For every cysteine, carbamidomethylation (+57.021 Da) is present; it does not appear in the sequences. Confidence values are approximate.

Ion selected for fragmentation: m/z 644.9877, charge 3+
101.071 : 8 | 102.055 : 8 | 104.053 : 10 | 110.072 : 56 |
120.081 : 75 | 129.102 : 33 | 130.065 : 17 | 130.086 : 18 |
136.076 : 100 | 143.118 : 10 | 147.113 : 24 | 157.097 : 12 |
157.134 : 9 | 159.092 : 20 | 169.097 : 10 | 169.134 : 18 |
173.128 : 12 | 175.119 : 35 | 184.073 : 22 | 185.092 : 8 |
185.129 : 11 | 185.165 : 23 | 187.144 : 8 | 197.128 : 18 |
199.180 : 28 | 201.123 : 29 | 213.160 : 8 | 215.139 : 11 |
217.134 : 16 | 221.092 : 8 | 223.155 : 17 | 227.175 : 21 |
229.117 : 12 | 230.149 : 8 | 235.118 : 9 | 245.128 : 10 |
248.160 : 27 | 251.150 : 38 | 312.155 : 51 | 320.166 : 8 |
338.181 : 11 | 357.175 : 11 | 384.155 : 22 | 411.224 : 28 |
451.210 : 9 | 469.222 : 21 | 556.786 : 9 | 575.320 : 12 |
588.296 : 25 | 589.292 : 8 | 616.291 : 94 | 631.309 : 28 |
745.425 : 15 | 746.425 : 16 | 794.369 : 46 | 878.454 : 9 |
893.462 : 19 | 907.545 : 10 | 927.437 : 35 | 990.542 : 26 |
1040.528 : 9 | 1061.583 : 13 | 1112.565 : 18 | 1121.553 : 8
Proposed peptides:
#1 HLSMFPVDLVYGYYTK, confident, 99%
Mods: none
Chemical formula: C93H133N19O24S
Share of listed intensity explained: 71%
Bond coverage: 13 of 15
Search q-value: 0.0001
Source protein: Acetyl-CoA hydrolase (acu-8, P15937)
Location: 121-136
Observed mass: 1931.941 Da
Fragment matches: y1 147.113 | y2 248.160 | y3 411.224 | y5 631.309 | y6 794.369 | y9 1121.553 | b2 251.150 | b3 338.181 | b4 469.222 | b4^2 235.118 | b5 616.291 | b6^2 357.175 | b8 927.437 | b9 1040.528 | y1-18 129.102 | y1-17 130.086 | y2-18 230.149 | b4-18 451.210 | a2 223.155 | a5 588.296 | internal PV-28 169.134 | internal LS-28 173.128 | internal LV-28 185.165 | internal PV 197.128 | internal LS 201.123 | internal LV 213.160 | internal FP-28 217.134 | internal YG 221.092 | internal DL 229.117 | internal FP 245.128 | internal PVD 312.155 | internal YGY 384.155 | imm M 104.053 | imm H 110.072 | imm F 120.081 | imm Y 136.076

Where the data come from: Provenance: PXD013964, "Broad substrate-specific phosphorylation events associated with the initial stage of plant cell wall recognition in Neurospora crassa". Species sampled: Neurospora crassa. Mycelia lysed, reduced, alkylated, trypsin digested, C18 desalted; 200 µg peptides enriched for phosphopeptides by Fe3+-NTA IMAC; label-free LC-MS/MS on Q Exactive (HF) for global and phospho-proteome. Conditions of this sample: strain: FGSC 2489; genotype: wild type; medium: Vogel's salts, pre-grown on 2% sucrose; treatment: glucomannodextrins; dose: 2 mM; time: 2 minute. Digestion: trypsin.